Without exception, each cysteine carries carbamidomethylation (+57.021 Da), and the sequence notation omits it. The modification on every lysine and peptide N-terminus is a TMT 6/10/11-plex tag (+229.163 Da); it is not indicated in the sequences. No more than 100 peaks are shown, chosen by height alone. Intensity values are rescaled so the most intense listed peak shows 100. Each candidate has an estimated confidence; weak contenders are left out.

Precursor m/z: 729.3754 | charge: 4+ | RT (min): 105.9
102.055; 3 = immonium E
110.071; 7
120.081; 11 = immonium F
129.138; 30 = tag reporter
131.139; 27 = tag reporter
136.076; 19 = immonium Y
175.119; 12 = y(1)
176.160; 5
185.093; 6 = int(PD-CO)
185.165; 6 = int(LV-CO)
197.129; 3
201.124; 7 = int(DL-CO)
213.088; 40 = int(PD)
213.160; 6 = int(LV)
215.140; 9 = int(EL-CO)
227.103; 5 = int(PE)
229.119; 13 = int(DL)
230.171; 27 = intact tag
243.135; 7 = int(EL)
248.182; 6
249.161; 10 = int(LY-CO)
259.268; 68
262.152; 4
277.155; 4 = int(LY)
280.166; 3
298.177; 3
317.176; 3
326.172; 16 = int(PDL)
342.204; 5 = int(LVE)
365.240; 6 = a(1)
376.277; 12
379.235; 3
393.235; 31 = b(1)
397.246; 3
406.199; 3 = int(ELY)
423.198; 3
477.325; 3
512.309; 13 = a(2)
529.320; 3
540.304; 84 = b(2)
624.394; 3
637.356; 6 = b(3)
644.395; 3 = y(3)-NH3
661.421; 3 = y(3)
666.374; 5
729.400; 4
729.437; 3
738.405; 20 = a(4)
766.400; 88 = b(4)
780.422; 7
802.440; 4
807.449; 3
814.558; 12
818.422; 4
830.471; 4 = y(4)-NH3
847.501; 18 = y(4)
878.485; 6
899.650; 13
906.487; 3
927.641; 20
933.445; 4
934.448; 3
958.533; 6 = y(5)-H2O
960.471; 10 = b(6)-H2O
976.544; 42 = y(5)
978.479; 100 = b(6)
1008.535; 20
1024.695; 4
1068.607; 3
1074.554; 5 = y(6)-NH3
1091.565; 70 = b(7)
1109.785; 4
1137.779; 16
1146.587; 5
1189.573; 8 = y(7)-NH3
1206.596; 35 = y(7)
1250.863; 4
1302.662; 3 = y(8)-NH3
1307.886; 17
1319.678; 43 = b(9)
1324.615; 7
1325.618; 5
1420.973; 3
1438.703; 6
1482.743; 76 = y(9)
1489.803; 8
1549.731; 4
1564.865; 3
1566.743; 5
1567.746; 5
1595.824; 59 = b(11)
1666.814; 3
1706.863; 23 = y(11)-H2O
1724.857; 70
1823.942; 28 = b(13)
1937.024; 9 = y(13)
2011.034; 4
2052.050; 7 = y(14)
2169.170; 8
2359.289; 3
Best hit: YFPEPDLVELYIDDEWKER
Reliability: 0.99
Molecular formula: C131[13C]8H202N26[15N]2O40
Share of listed intensity explained: 71%
Bond coverage: 16 of 18
From protein: Aspartyl/glutamyl-tRNA(Asn/Gln) amidotransferase subunit B (gatB, O30509)
Location: 270-288
Protein's organism: Bacillus subtilis
Observed mass: 2913.472 Da
Residues the ladder does not order: V8-E9, K17-E18

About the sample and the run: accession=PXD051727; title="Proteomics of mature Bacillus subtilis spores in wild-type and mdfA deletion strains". Sampled organism(s): Bacillus subtilis PY79. Cleaved with trypsin. Instrument for these spectra: Orbitrap Fusion.